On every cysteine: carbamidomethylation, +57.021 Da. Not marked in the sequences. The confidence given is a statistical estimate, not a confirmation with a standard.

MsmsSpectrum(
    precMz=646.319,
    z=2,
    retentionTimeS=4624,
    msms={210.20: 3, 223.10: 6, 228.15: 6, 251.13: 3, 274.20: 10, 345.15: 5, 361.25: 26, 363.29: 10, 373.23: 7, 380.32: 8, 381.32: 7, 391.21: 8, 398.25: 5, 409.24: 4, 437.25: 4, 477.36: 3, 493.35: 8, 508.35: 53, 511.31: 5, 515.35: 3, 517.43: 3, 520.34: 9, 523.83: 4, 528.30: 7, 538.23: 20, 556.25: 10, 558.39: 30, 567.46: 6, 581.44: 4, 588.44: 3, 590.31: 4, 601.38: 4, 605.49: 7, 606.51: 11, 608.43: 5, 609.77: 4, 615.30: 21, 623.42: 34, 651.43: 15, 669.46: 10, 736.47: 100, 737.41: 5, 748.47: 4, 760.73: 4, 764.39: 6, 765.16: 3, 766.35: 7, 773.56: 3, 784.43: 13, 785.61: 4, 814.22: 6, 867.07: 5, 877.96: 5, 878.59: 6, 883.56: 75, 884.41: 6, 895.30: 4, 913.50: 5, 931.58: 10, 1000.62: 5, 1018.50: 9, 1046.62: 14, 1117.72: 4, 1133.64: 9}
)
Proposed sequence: GTSYFLDFSVR (secure)
Modifications: none | Calculated monoisotopic mass: 1290.6245 Da | Explained intensity: 72% | Bonds covered: 9 of 10 | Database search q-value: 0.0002 | Observed mass: 1290.623 Da | Residues the ladder does not order: G1-T2
Explained peaks: 736.47 [y6]; 883.56 [y7]; 508.35 [y4]; 623.42 [y5]; 558.39 [y9-H2O++]; 361.25 [y3]; 538.23 [b5-H2O]; 651.43 [b6-H2O]; 1046.62 [y8]; 784.43 [b7]; 669.46 [b6]; 556.25 [b5]; 931.58 [b8]; 274.20 [y2]; 1133.64 [y9]; 1018.50 [b9]; 391.21 [b4-H2O]; 528.30 [a5]; 766.35 [b7-H2O]; 884.41 [y7 isotope]; 567.46 [y9++]; 228.15 [b3-H2O]; 737.41 [y6 isotope]; 913.50 [b8-H2O]; 1000.62 [b9-H2O]; 785.61 [b7 isotope]; 523.83 [y8++]; 1117.72 [b10]; 409.24 [b4]

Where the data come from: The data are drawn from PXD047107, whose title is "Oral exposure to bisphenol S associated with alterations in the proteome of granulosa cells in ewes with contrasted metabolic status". The sample is from Ovis aries. Digestion: trypsin. Instrument | LTQ Orbitrap Velos. Expect fragment mass errors of up to 0.5 m/z.